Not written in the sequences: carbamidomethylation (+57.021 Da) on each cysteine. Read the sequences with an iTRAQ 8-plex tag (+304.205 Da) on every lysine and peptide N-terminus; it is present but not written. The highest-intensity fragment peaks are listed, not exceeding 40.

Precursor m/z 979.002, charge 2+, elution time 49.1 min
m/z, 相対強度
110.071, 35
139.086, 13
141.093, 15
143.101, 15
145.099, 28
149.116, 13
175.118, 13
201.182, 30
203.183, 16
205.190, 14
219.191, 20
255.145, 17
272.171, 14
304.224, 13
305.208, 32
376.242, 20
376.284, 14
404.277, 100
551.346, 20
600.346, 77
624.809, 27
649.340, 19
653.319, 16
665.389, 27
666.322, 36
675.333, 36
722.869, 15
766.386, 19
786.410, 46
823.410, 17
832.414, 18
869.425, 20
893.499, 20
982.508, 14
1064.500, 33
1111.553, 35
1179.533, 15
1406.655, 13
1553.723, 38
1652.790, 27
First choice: VFNLDYDADLQSPR
Assignment confidence: confident, 99%
Mods: only the fixed ones; Share of listed intensity explained: 44%; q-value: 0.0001; Protein: Beta-1,3-glucan binding protein (C7M84_011250, A0A423T1V1); Location: 991-1004; Taxon: Penaeus vannamei; Order not shown by the fragments: Y6-D7, A8-D9, L10-S12
Annotated peaks: 175.118 = y1 +R; 272.171 = y2 +P; 600.346 = y5 +LQS; 786.410 = y7 +AD; 1064.500 = y9 +YD; 1179.533 = y10 +D; 1406.655 = y12 +NL; 1553.723 = y13 +F; 404.277 = b1 +V; 551.346 = b2 +F; 665.389 = b3 +N; 893.499 = b5 +LD; 255.145 = y2-NH3; 376.284 = a1

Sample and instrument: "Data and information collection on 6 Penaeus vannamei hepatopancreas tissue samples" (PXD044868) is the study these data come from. The biological source of the sample is Penaeus vannamei. Experimental condition: material: hepatopancreas; treatment: white spot syndrome virus infection; time: 12 h post infection. Enzyme used for proteolysis: trypsin. The instrument was Q Exactive HF.